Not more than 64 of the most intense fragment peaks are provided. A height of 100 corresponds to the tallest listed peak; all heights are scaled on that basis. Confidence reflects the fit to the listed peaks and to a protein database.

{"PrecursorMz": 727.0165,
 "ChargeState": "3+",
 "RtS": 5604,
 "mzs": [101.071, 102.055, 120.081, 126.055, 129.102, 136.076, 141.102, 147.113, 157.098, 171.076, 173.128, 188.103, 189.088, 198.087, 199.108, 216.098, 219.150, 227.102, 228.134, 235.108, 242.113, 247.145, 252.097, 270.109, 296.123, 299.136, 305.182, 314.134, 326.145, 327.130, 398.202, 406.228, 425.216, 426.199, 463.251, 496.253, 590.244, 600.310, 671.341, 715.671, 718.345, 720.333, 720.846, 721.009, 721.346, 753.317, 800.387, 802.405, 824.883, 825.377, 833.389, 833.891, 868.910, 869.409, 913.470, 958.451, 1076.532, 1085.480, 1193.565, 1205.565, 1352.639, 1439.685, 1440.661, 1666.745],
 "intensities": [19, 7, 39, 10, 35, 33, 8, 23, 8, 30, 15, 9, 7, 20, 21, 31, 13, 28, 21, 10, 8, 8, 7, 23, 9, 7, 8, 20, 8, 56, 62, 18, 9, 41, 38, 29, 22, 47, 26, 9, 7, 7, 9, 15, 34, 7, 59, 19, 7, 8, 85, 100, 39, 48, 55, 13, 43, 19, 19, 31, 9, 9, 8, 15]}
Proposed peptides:
1. QSAGVAPESFEYIEAHGTGTK (almost certain)
Modified residues: none
Theoretical neutral mass: 2178.0229 Da
Cleavages seen: 15 of 20
Protein: Fatty acid synthase (FASN, P49327)
Precursor neutral mass: 2178.028 Da
Order not fixed by the main ion series: Q1-S2, A3-V5, P7-E8, G19-T20
Peak labels: 147.113 [y1]; 305.182 [y3]; 406.228 [y4]; 463.251 [y5]; 600.310 [y6]; 671.341 [y7]; 800.387 [y8]; 913.470 [y9]; 1076.532 [y10]; 1205.565 [y11]; 1352.639 [y12]; 1439.685 [y13]; 720.333 [y13^2]; 833.389 [y15^2]; 868.910 [y16^2]; 216.098 [b2]; 129.102 [y1-H2O]; 824.883 [y15-NH3^2]; 198.087 [b2-H2O]; 270.109 [b3-NH3]; 326.145 [b4-H2O]; 327.130 [b4-NH3]; 425.216 [b5-H2O]; 426.199 [b5-NH3]; 496.253 [b6-H2O]; 1085.480 [b11-H2O]; 101.071 [a1]; 188.103 [a2]; 721.009 [parent-H2O^3]; 721.346 [parent-NH3^3]; 157.098 [int(GV)]; 199.108 [int(PE-CO)]; 227.102 [int(PE)]; 228.134 [int(AGV)]; 235.108 [int(SF)]; 296.123 [int(PES-H2O)]; 314.134 [int(PES)]; 590.244 [int(PESFE)]; 102.055 [Imm-E]; 120.081 [Imm-F]; 136.076 [Imm-Y]; 825.377 [y15-NH3^2 M+1]; 833.891 [y15^2 M+1]; 869.409 [y16^2 M+1]

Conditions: Sample from Homo sapiens. Dissociation method: HCD.